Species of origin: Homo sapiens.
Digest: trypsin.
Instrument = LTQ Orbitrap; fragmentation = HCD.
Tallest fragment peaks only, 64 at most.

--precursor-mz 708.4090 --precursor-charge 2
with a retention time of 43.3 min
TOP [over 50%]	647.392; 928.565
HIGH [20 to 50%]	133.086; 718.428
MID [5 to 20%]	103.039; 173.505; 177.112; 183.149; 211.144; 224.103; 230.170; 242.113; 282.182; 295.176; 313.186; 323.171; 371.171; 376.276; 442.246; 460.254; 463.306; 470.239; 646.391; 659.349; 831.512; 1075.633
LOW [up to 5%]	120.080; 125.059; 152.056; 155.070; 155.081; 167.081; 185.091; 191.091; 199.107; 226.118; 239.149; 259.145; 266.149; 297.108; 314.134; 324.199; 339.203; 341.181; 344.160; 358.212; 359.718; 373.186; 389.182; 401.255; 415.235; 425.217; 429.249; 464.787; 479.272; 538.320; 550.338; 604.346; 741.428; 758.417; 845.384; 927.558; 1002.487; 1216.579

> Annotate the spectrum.
ion	m/z
y1	376.276
y2	463.306
y3	550.338
y4	647.392
y5	718.428
y6	831.512
y7	928.565
y7++	464.787
y8	1075.633
y8++	538.320
b2	155.081
b3	242.113
b4	341.181
b3-H2O	224.103
b4-H2O	323.171
b5-H2O	470.239
a4	313.186
internal PS-H2O	167.081
internal PL-CO	183.149
internal PS	185.091
internal PL	211.144
internal PLA	282.182
internal FPL	358.212
internal FPLA	429.249
Imm-F	120.080
tag ion	230.170

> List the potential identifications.
GPSVFPLAPSSK(+229.16) (99%)

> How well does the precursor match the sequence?
The computed m/z is 708.4084; the error is therefore +0.8 ppm.

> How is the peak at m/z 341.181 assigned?
The ion b4 accounts for m/z 341.181: the first 4 residues (GPSV), charge 1+.

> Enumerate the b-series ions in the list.
b2, b3 and b4.